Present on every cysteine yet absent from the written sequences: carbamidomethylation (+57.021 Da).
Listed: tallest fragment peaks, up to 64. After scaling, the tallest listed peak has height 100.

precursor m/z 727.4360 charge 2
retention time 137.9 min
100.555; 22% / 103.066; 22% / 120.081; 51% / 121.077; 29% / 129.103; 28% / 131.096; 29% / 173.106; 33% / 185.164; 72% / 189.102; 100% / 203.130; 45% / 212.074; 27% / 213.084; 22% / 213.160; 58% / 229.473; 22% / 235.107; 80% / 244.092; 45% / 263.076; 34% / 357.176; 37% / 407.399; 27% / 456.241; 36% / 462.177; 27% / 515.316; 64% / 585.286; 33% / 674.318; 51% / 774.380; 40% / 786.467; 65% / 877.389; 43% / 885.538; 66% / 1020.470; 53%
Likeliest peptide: IVDQLVIGTPGTLK
Probability: 0.45
Next best: IVDQIVIGTPGTLK - 0.45
The I/L forms fit the peaks equally well.
Annotation under the best match: y5 = 515.316; y8 = 786.467; y9 = 885.538; b2 = 213.160; b4 = 456.241; y1-H2O = 129.103; a2 = 185.164; DQL internal = 357.176

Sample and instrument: The specimen is from Physcomitrium patens. The proteins underwent trypsin digestion. MS2 spectra: HCD, acquired on Q Exactive.